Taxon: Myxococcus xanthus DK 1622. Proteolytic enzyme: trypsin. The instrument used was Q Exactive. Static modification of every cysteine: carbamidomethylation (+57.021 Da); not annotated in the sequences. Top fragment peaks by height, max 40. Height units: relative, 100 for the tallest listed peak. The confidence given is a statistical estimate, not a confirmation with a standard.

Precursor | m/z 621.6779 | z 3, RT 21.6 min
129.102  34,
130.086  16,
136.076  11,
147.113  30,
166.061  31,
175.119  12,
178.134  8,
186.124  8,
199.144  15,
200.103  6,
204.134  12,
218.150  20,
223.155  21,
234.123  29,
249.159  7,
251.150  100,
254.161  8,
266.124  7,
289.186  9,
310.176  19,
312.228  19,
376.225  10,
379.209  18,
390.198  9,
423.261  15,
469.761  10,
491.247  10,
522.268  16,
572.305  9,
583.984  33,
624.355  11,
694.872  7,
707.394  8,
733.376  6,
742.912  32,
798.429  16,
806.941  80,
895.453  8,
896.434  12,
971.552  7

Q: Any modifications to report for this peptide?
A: Negative.

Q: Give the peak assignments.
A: 147.113 y1, 218.150 y2, 289.186 y3, 971.552 y10, 707.394 y14^2, 742.912 y15^2, 806.941 y16^2, 583.984 y17^3, 251.150 b2, 379.209 b3, 694.872 b13^2, 129.102 y1-18, 130.086 y1-17, 572.305 y6-17, 798.429 y16-17^2, 223.155 a2, 200.103 internal QA, 254.161 internal RP, 266.124 internal HQ

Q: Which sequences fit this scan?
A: LHQATGQRPTALNVSAAK
How sure: confident, 99%